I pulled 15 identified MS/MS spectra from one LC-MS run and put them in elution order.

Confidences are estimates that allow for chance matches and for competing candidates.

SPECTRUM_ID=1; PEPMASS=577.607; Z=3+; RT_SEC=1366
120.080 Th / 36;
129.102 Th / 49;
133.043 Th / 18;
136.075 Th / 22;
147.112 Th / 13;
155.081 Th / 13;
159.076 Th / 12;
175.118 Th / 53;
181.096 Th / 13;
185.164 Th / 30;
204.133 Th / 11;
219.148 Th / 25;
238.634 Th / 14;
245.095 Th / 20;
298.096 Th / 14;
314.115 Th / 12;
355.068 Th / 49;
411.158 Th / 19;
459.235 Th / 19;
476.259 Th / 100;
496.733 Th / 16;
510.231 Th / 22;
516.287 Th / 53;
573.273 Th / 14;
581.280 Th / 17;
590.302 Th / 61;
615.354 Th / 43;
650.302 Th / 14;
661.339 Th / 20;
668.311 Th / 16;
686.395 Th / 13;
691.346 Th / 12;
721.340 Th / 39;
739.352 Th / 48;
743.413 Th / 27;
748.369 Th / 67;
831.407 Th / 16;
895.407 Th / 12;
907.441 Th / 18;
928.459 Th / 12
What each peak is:
y1 +R	175.118
y4 +PGF	476.259
y4 2+	238.634
y5 +N	590.302
y6 +A	661.339
y7 +S	748.369
y8 +M[Oxidation]	895.407
y9 2+ +P	496.733
b5	581.280
b6 +S	668.311
b7 +A	739.352
y4-NH3	459.235
y5-NH3	573.273
y8-CH4SO	831.407
y9-CH4SO	928.459
b6-H2O	650.302
b7-H2O	721.340
a2	185.164
int. PG	155.081
int. AS	159.076
int. PM[Oxidation]	245.095
int. C[Carbamidomethyl]H	298.096
imm. F	120.080
imm. C(cam)	133.043
Top hit: VLC[Carbamidomethyl]HASAPM[Oxidation]SANPGFR, very strong, 99%
Mods: carbamidomethylation on C3 and oxidation on M9 | Observed mass: 1729.799 Da | Order taken from the database: V1-A5, P13-F15

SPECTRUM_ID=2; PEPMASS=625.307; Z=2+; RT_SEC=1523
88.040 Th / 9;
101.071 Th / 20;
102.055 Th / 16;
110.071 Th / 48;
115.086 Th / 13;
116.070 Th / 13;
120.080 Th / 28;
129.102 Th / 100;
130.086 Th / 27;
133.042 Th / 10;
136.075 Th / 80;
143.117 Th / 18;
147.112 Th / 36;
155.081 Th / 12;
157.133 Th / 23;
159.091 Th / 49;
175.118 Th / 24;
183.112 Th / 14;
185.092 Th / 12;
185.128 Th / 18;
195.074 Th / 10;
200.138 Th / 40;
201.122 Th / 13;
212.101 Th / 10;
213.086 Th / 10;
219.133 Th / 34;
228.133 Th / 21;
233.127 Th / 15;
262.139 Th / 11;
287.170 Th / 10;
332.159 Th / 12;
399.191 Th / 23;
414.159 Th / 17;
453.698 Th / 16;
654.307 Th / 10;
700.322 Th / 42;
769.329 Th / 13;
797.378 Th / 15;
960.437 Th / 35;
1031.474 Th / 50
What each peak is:
y2 +LS	219.133
b2 +KA	200.138
b3 +S	287.170
b7	700.322
b8 +P	797.378
b8 2+	399.191
b9 +Y	960.437
b10 +A	1031.474
y1-H2O	88.040
y2-H2O	201.122
b2-NH3	183.112
int. PYA	332.159
int. PSND	414.159
imm. Y	136.075
Top hit: KASPSNDPYALS, very strong, 99%
Mods: none | Observed mass: 1248.599 Da | Order taken from the database: K1-A2, P4-D7, L11-S12

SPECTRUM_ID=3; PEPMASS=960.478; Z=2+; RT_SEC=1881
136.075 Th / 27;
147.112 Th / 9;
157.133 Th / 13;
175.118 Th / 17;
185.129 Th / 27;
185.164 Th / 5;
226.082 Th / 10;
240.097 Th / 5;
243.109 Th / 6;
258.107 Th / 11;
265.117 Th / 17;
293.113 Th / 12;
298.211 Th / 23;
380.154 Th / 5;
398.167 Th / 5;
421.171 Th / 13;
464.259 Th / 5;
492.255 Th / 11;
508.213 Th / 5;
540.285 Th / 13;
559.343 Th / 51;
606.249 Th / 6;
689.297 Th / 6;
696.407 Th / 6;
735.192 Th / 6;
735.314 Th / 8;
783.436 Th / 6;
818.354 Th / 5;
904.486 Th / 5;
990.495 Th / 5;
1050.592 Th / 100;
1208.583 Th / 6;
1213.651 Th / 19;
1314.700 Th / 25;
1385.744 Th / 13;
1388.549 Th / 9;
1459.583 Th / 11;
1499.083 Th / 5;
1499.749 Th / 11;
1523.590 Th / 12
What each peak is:
y1 +K	147.112
y5	559.343
y6 +H	696.407
y7 +S	783.436
y10 +PGL	1050.592
y11 +Y	1213.651
y12 +T	1314.700
y13 +A	1385.744
b2 +YE	293.113
b3 +Q	421.171
b5 +NA	606.249
a2	265.117
int. EQ-H2O	240.097
int. QN	243.109
int. EQ	258.107
int. PGLSH	492.255
imm. Y	136.075
Top hit: YEQNATYPGLSHPTTLK, very strong, 99%
Mods: none | Observed mass: 1918.941 Da | Order taken from the database: Y1-E2, P8-L10, P13-L16

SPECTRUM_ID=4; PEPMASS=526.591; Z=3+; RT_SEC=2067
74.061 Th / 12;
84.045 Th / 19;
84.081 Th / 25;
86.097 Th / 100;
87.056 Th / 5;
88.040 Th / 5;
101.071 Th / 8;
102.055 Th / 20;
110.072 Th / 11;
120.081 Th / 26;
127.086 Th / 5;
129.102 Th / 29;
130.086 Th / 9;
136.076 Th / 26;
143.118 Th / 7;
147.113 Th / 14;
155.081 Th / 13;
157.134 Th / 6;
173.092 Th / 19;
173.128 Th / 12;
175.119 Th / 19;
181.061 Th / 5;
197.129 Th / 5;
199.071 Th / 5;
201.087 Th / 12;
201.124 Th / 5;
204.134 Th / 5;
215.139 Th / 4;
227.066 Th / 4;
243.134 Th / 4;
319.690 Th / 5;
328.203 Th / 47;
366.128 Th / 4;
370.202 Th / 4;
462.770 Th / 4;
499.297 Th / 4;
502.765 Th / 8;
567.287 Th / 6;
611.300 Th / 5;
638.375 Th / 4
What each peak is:
y1 +R	175.119
y5 2+	328.203
y8 2+ +YAD	502.765
y9 2+ +E	567.287
y5-NH3	638.375
y5-NH3 2+	319.690
b2-H2O	227.066
a1	102.055
int. SL-CO	173.128
int. SL	201.124
int. LE-CO	215.139
int. LE	243.134
imm. E-H2O	84.045
imm. L/I	86.097
imm. N	87.056
imm. D	88.040
imm. Y	136.076
Top hit: EDSLEYADPNRLR, strong, 90%
Mods: none | Observed mass: 1576.751 Da | Order taken from the database: E1-L4, Y6-D8, P9-L12

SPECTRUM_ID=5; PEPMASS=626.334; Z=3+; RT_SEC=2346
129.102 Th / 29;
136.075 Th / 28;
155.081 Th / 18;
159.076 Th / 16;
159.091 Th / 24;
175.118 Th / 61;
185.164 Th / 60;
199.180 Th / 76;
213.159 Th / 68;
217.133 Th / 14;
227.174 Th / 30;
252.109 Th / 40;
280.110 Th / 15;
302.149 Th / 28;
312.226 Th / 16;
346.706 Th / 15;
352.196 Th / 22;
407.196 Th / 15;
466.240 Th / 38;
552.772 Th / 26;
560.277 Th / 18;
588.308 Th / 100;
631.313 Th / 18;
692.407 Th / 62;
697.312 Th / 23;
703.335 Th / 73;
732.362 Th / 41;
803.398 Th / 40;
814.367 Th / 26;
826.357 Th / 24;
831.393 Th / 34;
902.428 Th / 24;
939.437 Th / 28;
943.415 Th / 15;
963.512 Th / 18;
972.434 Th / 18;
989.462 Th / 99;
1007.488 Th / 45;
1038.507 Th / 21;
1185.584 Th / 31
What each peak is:
y1 +R	175.118
y5	588.308
y6 +D	703.335
y7 +Q	831.393
y8 +A	902.428
y9 +S	989.462
y11 +PV	1185.584
b2 +LL	227.174
b6	692.407
b6 2+	346.706
y7-NH3	814.367
y7-H2O 2+	407.196
y9-NH3	972.434
a2	199.180
int. SA	159.076
int. HN	252.109
int. TIH	352.196
int. TIHN	466.240
Top hit: LLTIHNPVSAQDGNLER, very strong, 99%
Mods: none | Observed mass: 1875.980 Da | Order taken from the database: T3-N6, P7-V8, G13-E16

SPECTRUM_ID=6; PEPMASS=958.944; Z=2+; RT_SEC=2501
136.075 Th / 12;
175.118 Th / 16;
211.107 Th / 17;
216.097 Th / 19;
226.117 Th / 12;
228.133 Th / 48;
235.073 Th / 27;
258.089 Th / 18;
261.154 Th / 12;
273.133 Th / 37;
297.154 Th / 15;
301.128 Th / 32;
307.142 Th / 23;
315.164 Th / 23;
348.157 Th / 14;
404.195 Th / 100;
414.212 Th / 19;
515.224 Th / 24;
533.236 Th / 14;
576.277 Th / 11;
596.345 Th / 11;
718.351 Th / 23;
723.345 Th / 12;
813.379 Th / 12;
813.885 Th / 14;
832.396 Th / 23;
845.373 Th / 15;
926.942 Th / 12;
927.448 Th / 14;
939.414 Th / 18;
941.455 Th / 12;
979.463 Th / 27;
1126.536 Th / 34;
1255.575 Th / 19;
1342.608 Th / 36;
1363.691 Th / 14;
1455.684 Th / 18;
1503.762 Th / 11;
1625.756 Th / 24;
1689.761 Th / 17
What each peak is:
y2 +C[Carbamidomethyl]K	307.142
y3 +P	404.195
y4 +E	533.236
y6 +GK	718.351
y7 +N	832.396
y8 +F	979.463
y9 +F	1126.536
y10 +E	1255.575
y11 +S	1342.608
y12 +L	1455.684
y14 +SM[Oxidation]	1689.761
y14 2+	845.373
b2 +VQ	228.133
b3 +S	315.164
y4-H2O	515.224
y14-CH4SO	1625.756
y14-CH4SO 2+	813.379
b2-NH3	211.107
b3-H2O	297.154
p-CH4SO 2+	926.942
int. QS	216.097
int. SM[Oxidation]	235.073
int. PC[Carbamidomethyl]	258.089
int. SM[Oxidation]L	348.157
y14-CH4SO 2+ isotope	813.885
p-CH4SO 2+ isotope	927.448
Top hit: VQSM[Oxidation]LSEFFNGKEPC[Carbamidomethyl]K, very strong, 99%
Mods: oxidation on M4 and carbamidomethylation on C15 | Observed mass: 1915.873 Da | Order taken from the database: V1-Q2, G11-K12, C15-K16

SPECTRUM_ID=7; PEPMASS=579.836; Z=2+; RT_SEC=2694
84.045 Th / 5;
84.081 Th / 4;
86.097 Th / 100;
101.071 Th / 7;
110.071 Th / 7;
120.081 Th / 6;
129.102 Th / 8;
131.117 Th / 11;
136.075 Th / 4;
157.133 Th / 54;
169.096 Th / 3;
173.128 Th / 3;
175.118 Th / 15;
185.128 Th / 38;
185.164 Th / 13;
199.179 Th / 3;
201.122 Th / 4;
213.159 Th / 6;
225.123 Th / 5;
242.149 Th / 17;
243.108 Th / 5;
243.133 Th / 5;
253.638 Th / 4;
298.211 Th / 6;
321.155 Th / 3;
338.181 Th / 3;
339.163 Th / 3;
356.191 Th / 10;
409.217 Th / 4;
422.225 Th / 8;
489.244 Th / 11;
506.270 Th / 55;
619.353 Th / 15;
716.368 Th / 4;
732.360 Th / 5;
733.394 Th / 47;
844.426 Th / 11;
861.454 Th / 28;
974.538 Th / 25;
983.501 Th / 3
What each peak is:
y1 +R	175.118
y2 +Y	338.181
y3 +A	409.217
y4 +P	506.270
y5 +L	619.353
y6 +N	733.394
y7 +Q	861.454
y8 +L	974.538
b2 +AI	185.128
b3 +L	298.211
y2-NH3	321.155
y4-NH3	489.244
y6-NH3	716.368
y7-NH3	844.426
a2	157.133
int. PA	169.096
int. LQ	242.149
int. QN	243.108
int. LQN	356.191
imm. Q-NH3	84.045
imm. L/I	86.097
imm. Q	101.071
imm. Y	136.075
Top hit: AILQNLPAYR, very strong, 99%
Mods: none | Observed mass: 1157.657 Da | Order taken from the database: A1-I2

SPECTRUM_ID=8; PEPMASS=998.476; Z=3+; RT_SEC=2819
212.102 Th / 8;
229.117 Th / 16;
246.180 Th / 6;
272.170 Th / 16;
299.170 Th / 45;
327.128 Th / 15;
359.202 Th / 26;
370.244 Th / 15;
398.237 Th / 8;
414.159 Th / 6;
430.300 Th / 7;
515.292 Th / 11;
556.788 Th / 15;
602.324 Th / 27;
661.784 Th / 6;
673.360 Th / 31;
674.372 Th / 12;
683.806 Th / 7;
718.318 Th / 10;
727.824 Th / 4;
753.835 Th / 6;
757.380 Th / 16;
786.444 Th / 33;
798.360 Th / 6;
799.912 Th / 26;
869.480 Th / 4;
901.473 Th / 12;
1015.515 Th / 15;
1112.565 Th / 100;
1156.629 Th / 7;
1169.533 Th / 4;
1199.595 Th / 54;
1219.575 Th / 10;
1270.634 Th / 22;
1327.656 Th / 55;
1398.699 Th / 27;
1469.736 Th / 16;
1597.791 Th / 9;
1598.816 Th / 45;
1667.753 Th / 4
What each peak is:
y2 +PR	272.170
y3 +S	359.202
y5 +GV	515.292
y6 +S	602.324
y7 +A	673.360
y8 +L	786.444
y9 +D	901.473
y10 +N	1015.515
y11 +P	1112.565
y11 2+	556.788
y12 +S	1199.595
y13 +A	1270.634
y14 +G	1327.656
y15 +A	1398.699
y16 +A	1469.736
b2 +ID	229.117
b7	757.380
b11	1219.575
b12 2+ +M[Oxidation]	683.806
b15 2+ +SAA	798.360
b13-H2O 2+	718.318
b14-H2O 2+	753.835
int. PN	212.102
int. PND	327.128
int. SPND	414.159
Top hit: IDVDTGRPM[Oxidation]FAM[Oxidation]SAAAGASPNDLASGVSPR, very strong, 99%
Mods: oxidation on M9 and oxidation on M12 | Observed mass: 2992.406 Da | Order taken from the database: I1-D2, V3-R7, P8-A11, S13-A14, G26-V27, P29-R30

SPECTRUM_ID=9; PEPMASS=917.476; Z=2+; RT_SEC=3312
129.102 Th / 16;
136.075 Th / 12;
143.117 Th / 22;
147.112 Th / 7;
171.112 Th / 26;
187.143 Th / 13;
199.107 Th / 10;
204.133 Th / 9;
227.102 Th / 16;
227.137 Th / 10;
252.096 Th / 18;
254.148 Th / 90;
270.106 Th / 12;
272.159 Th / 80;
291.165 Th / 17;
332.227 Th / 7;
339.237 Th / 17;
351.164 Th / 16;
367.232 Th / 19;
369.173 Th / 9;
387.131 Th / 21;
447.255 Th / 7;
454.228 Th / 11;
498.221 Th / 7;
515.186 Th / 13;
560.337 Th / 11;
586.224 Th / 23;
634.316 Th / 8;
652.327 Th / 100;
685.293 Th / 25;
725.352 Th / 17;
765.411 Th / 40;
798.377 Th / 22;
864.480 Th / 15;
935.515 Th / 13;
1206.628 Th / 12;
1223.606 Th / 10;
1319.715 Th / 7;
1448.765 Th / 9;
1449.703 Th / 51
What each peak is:
y1 +K	147.112
y2 +G	204.133
y3 +S	291.165
y4 +Y	454.228
y6 +PT	652.327
y7 +L	765.411
y8 +V	864.480
y9 +A	935.515
y11 +C[Carbamidomethyl]Q	1223.606
y13 +PE	1449.703
y13 2+	725.352
b2 +GL	171.112
b3 +T	272.159
y1-H2O	129.102
y6-H2O	634.316
b3-H2O	254.148
b4-H2O	367.232
a2	143.117
int. PT	199.107
int. PE	227.102
int. PEC[Carbamidomethyl]	387.131
int. PEC[Carbamidomethyl]Q	515.186
int. PEC[Carbamidomethyl]QA	586.224
int. PEC[Carbamidomethyl]QAV	685.293
imm. Y	136.075
Top hit: GLTIPEC[Carbamidomethyl]QAVLPTYSGK, very strong, 99%
Mods: carbamidomethylation on C7 | Observed mass: 1832.937 Da | Order taken from the database: G1-L2, P5-E6, C7-Q8, P12-T13

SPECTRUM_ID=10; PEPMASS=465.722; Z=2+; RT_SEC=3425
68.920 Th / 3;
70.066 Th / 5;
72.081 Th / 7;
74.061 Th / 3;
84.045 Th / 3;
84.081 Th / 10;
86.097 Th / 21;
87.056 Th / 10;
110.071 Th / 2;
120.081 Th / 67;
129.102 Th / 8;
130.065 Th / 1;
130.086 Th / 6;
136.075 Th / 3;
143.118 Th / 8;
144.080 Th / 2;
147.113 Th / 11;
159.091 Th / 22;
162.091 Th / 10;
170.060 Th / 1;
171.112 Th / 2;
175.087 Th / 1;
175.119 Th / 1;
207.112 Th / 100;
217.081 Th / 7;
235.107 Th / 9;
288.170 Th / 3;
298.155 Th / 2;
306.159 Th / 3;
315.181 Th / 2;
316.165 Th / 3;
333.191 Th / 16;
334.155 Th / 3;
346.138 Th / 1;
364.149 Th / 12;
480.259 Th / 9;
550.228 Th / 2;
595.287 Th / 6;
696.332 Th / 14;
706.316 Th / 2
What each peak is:
y1 +K	147.113
y2 +W	333.191
y3 +F	480.259
y4 +D	595.287
y5 +T	696.332
b2 +SF	235.107
y1-H2O	129.102
y1-NH3	130.086
y2-H2O	315.181
y2-NH3	316.165
a2	207.112
int. TD	217.081
int. FW-CO	306.159
int. FW	334.155
int. FTD-H2O	346.138
int. FTD	364.149
int. TDFW	550.228
imm. T	74.061
imm. K-NH3	84.081
imm. F	120.081
imm. W	159.091
Top hit: SFTDFWK, very strong, 99%
Mods: none | Observed mass: 929.429 Da | Order taken from the database: S1-F2

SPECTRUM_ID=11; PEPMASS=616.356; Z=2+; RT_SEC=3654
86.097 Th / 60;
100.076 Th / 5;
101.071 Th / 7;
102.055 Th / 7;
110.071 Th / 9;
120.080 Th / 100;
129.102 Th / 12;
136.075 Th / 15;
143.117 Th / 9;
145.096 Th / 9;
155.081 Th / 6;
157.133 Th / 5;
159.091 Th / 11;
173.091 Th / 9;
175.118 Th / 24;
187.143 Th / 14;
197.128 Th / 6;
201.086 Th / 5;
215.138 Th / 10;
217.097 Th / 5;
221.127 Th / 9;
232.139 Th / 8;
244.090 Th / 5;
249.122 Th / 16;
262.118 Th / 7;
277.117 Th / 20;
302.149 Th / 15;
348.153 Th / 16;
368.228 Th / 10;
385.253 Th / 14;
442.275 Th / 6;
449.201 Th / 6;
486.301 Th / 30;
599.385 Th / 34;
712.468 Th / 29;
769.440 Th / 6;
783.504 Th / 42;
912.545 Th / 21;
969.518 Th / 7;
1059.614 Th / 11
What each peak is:
y1 +R	175.118
y3 +PL	385.253
y4 +T	486.301
y5 +I	599.385
y6 +L	712.468
y7 +A	783.504
y8 +E	912.545
y9 +F	1059.614
b2 +AT	173.091
b4 +FE	449.201
y3-NH3	368.228
b2-H2O	155.081
b3-H2O	302.149
a2	145.096
int. IT-CO	187.143
int. IT-H2O	197.128
int. EA	201.086
int. IT	215.138
int. TF-CO	221.127
int. TF	249.122
int. FE	277.117
int. FEA	348.153
imm. L/I	86.097
imm. E	102.055
imm. F	120.080
Top hit: ATFEALITPLR, very strong, 99%
Mods: none | Observed mass: 1230.697 Da | Order taken from the database: A1-T2, P9-L10

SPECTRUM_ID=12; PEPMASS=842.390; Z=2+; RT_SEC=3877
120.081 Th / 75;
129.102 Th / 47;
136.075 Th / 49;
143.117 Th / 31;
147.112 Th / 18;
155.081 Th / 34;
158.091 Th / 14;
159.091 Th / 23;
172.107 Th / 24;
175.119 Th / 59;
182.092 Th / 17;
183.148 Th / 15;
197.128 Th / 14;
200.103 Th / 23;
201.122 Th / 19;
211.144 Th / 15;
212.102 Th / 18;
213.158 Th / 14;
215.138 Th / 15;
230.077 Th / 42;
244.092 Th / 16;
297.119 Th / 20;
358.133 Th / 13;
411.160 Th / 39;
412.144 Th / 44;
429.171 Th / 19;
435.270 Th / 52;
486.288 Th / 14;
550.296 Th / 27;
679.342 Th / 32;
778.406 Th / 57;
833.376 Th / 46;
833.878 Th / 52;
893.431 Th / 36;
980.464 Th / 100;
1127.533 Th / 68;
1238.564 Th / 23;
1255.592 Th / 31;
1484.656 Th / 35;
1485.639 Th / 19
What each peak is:
y1 +R	175.119
y3 +FL	435.270
y4 +D	550.296
y5 +E	679.342
y6 +V	778.406
y7 +D	893.431
y8 +S	980.464
y9 +F	1127.533
y10 +Q	1255.592
y13 +GGD	1484.656
b2 +QA	200.103
b5 +GGD	429.171
y1-NH3	158.091
y10-NH3	1238.564
b2-H2O	182.092
b4-NH3	297.119
b5-H2O	411.160
b5-NH3	412.144
a2	172.107
p-H2O 2+	833.376
int. GGD	230.077
int. DQ	244.092
int. GGDQ	358.133
imm. F	120.081
p-H2O 2+ isotope	833.878
Top hit: QAGGDQFSDVEDFLR, strong, 90%
Mods: none | Observed mass: 1682.765 Da | Order taken from the database: Q1-A2, G3-D5, F13-L14

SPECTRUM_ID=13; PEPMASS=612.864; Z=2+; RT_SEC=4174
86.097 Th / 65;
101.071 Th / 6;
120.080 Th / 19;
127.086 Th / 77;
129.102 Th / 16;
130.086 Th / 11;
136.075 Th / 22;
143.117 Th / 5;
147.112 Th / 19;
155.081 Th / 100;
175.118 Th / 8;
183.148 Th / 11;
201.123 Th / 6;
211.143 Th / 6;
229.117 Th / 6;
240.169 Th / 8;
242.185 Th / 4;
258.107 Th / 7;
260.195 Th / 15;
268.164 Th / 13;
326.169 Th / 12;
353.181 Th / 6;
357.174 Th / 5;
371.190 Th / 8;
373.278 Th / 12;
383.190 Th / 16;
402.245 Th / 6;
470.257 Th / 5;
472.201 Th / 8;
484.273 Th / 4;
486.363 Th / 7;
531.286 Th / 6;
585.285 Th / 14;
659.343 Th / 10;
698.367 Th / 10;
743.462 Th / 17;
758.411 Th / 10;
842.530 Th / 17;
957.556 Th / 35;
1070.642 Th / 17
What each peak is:
y1 +K	147.112
y2 +L	260.195
y3 +L	373.278
y4 +L	486.363
y6 +EQ	743.462
y7 +V	842.530
y8 +D	957.556
y9 +L	1070.642
b2 +GP	155.081
b3 +L	268.164
b4 +D	383.190
y1-H2O	129.102
y1-NH3	130.086
y2-H2O	242.185
a2	127.086
a3	240.169
int. PL-CO	183.148
int. LD-CO	201.123
int. PL	211.143
int. LD	229.117
int. EQ	258.107
int. PLD	326.169
int. EQL-H2O	353.181
int. VEQ	357.174
int. EQL	371.190
int. VEQL	470.257
int. DVEQ	472.201
int. EQLL	484.273
imm. L/I	86.097
imm. Q	101.071
Top hit: GPLDVEQLLLK, very strong, 99%
Mods: none | Observed mass: 1223.713 Da | Order taken from the database: G1-P2, E6-Q7

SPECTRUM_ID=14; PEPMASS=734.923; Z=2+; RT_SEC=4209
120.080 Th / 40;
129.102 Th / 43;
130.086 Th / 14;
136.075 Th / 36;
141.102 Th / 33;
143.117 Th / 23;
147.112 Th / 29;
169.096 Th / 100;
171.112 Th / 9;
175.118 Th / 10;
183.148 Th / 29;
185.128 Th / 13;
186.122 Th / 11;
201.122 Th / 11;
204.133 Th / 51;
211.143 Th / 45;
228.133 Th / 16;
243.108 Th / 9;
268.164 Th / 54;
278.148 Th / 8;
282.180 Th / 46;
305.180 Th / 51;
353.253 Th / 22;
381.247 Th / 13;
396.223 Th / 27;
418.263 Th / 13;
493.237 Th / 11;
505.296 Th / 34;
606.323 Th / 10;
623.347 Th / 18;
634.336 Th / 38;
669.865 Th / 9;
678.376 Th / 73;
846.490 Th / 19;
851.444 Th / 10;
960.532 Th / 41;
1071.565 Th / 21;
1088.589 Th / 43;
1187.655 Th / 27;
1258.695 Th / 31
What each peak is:
y1 +K	147.112
y2 +G	204.133
y3 +T	305.180
y4 +L	418.263
y5 +S	505.296
y6 +E	634.336
y8 +LV	846.490
y9 +N	960.532
y10 +Q	1088.589
y11 +V	1187.655
y12 +A	1258.695
y13 2+ +P	678.376
b2 +IP	211.143
b3 +A	282.180
b4 +V	381.247
b6 +QN	623.347
y1-H2O	129.102
y1-NH3	130.086
y2-H2O	186.122
y10-NH3	1071.565
y13-NH3 2+	669.865
b6-NH3	606.323
a2	183.148
a4	353.253
int. PA-CO	141.102
int. AV-CO	143.117
int. PA	169.096
int. AV	171.112
int. SL	201.122
int. VQ	228.133
int. QN	243.108
int. PAV	268.164
int. PAVQ	396.223
Top hit: IPAVQNLVESLTGK, very strong, 99%
Mods: none | Observed mass: 1467.831 Da | Order taken from the database: L7-V8

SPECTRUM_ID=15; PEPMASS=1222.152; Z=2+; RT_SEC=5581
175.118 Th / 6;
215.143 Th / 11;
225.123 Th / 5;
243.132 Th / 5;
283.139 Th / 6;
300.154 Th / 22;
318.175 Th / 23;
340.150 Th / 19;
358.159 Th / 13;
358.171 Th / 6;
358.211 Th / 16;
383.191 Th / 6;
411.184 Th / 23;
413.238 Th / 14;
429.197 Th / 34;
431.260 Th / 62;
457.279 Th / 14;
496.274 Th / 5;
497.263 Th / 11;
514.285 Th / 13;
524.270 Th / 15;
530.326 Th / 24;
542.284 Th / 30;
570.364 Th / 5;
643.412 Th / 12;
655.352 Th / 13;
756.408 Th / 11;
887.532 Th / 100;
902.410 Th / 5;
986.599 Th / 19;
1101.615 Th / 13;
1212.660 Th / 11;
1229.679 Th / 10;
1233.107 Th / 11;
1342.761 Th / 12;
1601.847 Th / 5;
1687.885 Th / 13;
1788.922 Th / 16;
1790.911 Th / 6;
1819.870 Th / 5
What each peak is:
y3 +GNK	318.175
y4 +L	431.260
y5 +V	530.326
y6 +L	643.412
y8 +PF	887.532
y9 +V	986.599
y10 +D	1101.615
y11 +Q	1229.679
y12 +L	1342.761
y15 +SEE	1687.885
y16 +T	1788.922
b2 +EL	243.132
b3 +D	358.159
b4 +A	429.197
b5 +L	542.284
b6 +L	655.352
b7 +T	756.408
y11-NH3	1212.660
b2-H2O	225.123
b3-H2O	340.150
b4-H2O	411.184
b5-H2O	524.270
a5	514.285
int. LDA	300.154
int. PFL	358.211
int. LDAL	413.238
int. VPFL	457.279
int. PFLVL	570.364
Top hit: ELDALLTSEELQDVPFLVLGNK, very strong, 99%
Mods: none | Observed mass: 2442.289 Da | Order taken from the database: E1-L2, S8-E10, P15-F16, G20-K22

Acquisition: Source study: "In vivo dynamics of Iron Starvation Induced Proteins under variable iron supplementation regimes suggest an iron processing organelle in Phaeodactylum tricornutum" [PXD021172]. Sample: Phaeodactylum tricornutum. Experimental condition: material: cells. Enzymatic digestion was performed using trypsin. The instrument was Q Exactive Plus.